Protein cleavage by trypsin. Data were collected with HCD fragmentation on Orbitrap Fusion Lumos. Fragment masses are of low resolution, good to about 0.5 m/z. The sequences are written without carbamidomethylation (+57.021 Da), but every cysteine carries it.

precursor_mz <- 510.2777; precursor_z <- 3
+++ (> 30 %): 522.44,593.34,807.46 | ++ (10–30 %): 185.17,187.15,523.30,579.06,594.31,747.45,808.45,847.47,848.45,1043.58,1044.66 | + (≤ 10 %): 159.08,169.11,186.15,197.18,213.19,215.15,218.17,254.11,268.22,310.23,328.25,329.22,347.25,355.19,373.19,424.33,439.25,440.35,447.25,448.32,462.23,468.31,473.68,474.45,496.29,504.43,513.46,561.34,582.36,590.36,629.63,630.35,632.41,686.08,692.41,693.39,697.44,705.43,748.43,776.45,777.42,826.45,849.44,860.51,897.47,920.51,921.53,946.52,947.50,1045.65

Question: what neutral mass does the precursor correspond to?
Subtract 1.00728 from the m/z and multiply the result by 3: 1527.811 Da.

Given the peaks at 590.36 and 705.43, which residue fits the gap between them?
Spacing 115.07 -> aspartate (D), residue mass 115.03.

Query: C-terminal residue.
Lysine, K.

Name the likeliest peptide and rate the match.
GTITIPVAADKDEAK
Est. probability: 0.99

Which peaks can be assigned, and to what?
159.08: b2, 187.15: b4++, 218.17: y2, 254.11: b3-H2O, 347.25: y3, 355.19: b4-H2O, 373.19: b4, 424.33: y8++, 462.23: y4, 468.31: b5-H2O, 522.44: y10++, 579.06: y11++, 590.36: y5, 629.63: y12++, 686.08: y13++, 705.43: y6, 776.45: y7, 777.42: y7 isotope, 847.47: y8, 848.45: y8 isotope, 946.52: y9, 947.50: y9 isotope, 1043.58: y10, 1044.66: y10 isotope

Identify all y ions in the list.
y2, y3, y4, y5, y6, y7, y8, y9, y10, y11, y12 and y13.